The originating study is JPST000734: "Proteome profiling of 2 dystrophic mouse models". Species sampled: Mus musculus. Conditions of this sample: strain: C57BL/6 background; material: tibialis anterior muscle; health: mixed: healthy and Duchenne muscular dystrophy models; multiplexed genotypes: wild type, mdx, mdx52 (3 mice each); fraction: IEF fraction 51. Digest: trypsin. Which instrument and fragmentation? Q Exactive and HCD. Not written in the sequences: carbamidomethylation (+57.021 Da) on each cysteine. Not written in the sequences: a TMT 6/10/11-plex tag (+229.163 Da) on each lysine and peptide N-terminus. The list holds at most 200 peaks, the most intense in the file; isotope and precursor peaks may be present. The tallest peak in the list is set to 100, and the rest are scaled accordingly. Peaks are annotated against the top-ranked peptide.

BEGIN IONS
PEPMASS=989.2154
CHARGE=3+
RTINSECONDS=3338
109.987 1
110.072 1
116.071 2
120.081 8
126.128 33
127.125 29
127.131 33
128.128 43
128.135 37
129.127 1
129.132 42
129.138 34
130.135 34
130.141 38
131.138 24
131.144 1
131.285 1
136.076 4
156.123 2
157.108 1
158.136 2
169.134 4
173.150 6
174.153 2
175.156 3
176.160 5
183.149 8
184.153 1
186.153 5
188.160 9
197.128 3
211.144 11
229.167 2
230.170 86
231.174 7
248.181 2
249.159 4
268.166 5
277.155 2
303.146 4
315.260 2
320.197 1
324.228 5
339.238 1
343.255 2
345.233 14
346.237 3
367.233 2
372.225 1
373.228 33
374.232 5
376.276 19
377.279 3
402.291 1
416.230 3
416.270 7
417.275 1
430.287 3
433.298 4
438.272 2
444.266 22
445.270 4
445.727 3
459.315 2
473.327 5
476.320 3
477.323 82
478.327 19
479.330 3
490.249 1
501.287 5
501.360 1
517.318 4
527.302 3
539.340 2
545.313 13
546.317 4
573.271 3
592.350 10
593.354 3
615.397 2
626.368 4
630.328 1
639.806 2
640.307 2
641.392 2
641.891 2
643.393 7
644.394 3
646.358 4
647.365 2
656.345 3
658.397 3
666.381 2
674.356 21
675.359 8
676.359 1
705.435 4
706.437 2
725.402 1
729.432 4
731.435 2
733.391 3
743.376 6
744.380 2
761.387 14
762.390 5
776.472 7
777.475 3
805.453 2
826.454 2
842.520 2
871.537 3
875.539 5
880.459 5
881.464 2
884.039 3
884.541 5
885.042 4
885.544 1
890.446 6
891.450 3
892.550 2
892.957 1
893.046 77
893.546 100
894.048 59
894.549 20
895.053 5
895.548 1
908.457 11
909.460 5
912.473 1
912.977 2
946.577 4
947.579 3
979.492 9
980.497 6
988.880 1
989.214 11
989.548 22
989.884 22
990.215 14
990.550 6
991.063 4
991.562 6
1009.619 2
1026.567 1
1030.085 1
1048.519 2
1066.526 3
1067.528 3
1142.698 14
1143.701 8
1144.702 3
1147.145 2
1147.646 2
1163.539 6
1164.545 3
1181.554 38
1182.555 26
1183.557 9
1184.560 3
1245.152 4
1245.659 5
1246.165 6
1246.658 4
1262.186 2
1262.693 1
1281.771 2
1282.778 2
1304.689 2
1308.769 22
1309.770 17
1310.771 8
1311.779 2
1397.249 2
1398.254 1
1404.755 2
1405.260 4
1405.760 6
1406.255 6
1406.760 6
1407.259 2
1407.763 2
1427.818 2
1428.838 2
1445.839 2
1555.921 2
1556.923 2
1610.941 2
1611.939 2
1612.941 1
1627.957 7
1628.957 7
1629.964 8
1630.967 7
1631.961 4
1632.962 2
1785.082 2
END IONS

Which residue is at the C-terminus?
K (lysine).

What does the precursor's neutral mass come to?
Evaluating 3 × (m/z − 1.00728) gives 2964.624 Da.

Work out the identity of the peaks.
376.276 → y1
477.323 → y2
592.350 → y3
705.435 → y4
776.472 → y5
875.539 → y6
438.272 → y6(2+)
946.577 → y7
1142.698 → y9
731.435 → y11(2+)
1785.082 → y14
893.046 → y14(2+)
373.228 → b1
444.266 → b2
545.313 → b3
674.356 → b4
761.387 → b5
908.457 → b6
979.492 → b7
1066.526 → b8
1181.554 → b9
912.473 → b14(2+)
1245.152 → b21(2+)
459.315 → y2-H2O
1281.771 → y10-NH3
641.392 → y10-NH3(2+)
884.039 → y14-H2O(2+)
527.302 → b3-H2O
656.345 → b4-H2O
743.376 → b5-H2O
890.446 → b6-H2O
1048.519 → b8-H2O
1163.539 → b9-H2O
345.233 → a1
416.270 → a2
517.318 → a3
646.358 → a4
733.391 → a5
880.459 → a6
989.214 → precursor(3+)
169.134 → internal PV-CO
183.149 → internal PI-CO
197.128 → internal PV
211.144 → internal PI
249.159 → internal LY-CO
268.166 → internal PVA
277.155 → internal LY
324.228 → internal PIL
367.233 → internal PVAV
643.393 → internal PILYR
120.081 → Imm-F
136.076 → Imm-Y
230.170 → whole tag
126.128 → reporter
127.125 → reporter
127.131 → reporter
128.128 → reporter
128.135 → reporter
129.127 → reporter
129.132 → reporter
129.138 → reporter
130.135 → reporter
130.141 → reporter
131.138 → reporter
131.144 → reporter
184.153 → internal PI-CO iso1
231.174 → whole tag iso1
346.237 → a1 iso1
374.232 → b1 iso1
377.279 → y1 iso1
417.275 → a2 iso1
445.270 → b2 iso1
478.327 → y2 iso1
479.330 → y2 iso2
546.317 → b3 iso1
593.354 → y3 iso1
641.891 → y10-NH3(2+) iso1
644.394 → internal PILYR iso1
647.365 → a4 iso1
675.359 → b4 iso1
676.359 → b4 iso2
706.437 → y4 iso1
744.380 → b5-H2O iso1
762.390 → b5 iso1
777.475 → y5 iso1
881.464 → a6 iso1
884.541 → y14-H2O(2+) iso1
885.042 → y14-H2O(2+) iso2
885.544 → y14-H2O(2+) iso3
891.450 → b6-H2O iso1
893.546 → y14(2+) iso1
894.048 → y14(2+) iso2
894.549 → y14(2+) iso3
909.460 → b6 iso1
912.977 → b14(2+) iso1
947.579 → y7 iso1
980.497 → b7 iso1
989.548 → precursor(3+) iso1
989.884 → precursor(3+) iso2
990.215 → precursor(3+) iso3
1067.528 → b8 iso1
1143.701 → y9 iso1
1144.702 → y9 iso2
1164.545 → b9-H2O iso1
1182.555 → b9 iso1
1183.557 → b9 iso2
1184.560 → b9 iso3
1245.659 → b21(2+) iso1
1246.165 → b21(2+) iso2
1246.658 → b21(2+) iso3
1282.778 → y10-NH3 iso1

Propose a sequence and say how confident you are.
E[+14.0157]ATESFASDPILYRPVAVALDTK (probable)